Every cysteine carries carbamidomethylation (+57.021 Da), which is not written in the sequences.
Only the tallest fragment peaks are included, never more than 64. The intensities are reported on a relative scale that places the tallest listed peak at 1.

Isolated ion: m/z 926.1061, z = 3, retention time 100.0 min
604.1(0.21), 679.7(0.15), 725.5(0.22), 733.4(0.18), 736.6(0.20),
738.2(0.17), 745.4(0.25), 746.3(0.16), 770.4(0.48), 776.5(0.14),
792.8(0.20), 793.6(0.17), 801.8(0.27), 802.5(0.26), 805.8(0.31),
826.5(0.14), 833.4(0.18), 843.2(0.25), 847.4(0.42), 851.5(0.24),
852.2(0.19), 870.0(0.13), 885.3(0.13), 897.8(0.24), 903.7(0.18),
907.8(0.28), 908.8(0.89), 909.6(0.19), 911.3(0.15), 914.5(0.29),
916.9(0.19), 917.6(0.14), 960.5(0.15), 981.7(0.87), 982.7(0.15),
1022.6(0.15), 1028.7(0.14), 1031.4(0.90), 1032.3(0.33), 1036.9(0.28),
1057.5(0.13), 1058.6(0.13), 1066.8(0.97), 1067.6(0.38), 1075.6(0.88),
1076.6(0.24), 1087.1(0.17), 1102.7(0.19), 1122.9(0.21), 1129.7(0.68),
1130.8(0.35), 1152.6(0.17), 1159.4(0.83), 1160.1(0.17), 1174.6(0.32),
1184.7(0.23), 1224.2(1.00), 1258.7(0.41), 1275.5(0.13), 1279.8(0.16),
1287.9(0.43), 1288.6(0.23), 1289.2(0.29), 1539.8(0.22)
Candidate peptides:
1. SEQQTMSELKQQALVDINEANDER (confidence 99%)
Elemental formula: C112H186N34O46S | Precursor error: -0.6 ppm | Bonds covered: 10 of 23 | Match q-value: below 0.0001 | Protein match: Phenylalanine--tRNA ligase alpha subunit (pheS, A6QG39) | Taxon: Staphylococcus aureus
Annotated peaks:
604.1(0.21) = unassigned, 679.7(0.15) = unassigned, 725.5(0.22) = unassigned, 733.4(0.18) = y6+, 736.6(0.20) = b13-H2O++,
738.2(0.17) = unassigned, 745.4(0.25) = b13++, 746.3(0.16) = unassigned, 770.4(0.48) = unassigned, 776.5(0.14) = unassigned,
792.8(0.20) = unassigned, 793.6(0.17) = unassigned, 801.8(0.27) = unassigned, 802.5(0.26) = unassigned, 805.8(0.31) = unassigned,
826.5(0.14) = unassigned, 833.4(0.18) = unassigned, 843.2(0.25) = unassigned, 847.4(0.42) = y7+, 851.5(0.24) = b15++,
852.2(0.19) = unassigned, 870.0(0.13) = unassigned, 885.3(0.13) = unassigned, 897.8(0.24) = unassigned, 903.7(0.18) = unassigned,
907.8(0.28) = unassigned, 908.8(0.89) = b16++, 909.6(0.19) = unassigned, 911.3(0.15) = unassigned, 914.5(0.29) = unassigned,
916.9(0.19) = unassigned, 917.6(0.14) = unassigned, 960.5(0.15) = y8+, 981.7(0.87) = unassigned, 982.7(0.15) = unassigned,
1022.6(0.15) = b18++, 1028.7(0.14) = unassigned, 1031.4(0.90) = unassigned, 1032.3(0.33) = unassigned, 1036.9(0.28) = y18++,
1057.5(0.13) = y9-H2O+, 1058.6(0.13) = unassigned, 1066.8(0.97) = unassigned, 1067.6(0.38) = unassigned, 1075.6(0.88) = y9+,
1076.6(0.24) = y9+ isotope, 1087.1(0.17) = b19++, 1102.7(0.19) = unassigned, 1122.9(0.21) = b20++, 1129.7(0.68) = unassigned,
1130.8(0.35) = unassigned, 1152.6(0.17) = y20++, 1159.4(0.83) = unassigned, 1160.1(0.17) = unassigned, 1174.6(0.32) = y10+,
1184.7(0.23) = unassigned, 1224.2(1.00) = unassigned, 1258.7(0.41) = unassigned, 1275.5(0.13) = unassigned, 1279.8(0.16) = unassigned,
1287.9(0.43) = y11+, 1288.6(0.23) = unassigned, 1289.2(0.29) = unassigned, 1539.8(0.22) = unassigned

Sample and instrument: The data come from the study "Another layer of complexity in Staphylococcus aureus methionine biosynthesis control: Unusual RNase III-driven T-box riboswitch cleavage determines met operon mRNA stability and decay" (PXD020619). The sample was taken from Staphylococcus aureus subsp. aureus str. Newman. The digestion used trypsin. Method used for fragmentation: CID. Fragment m/z values are accurate only to about 0.5.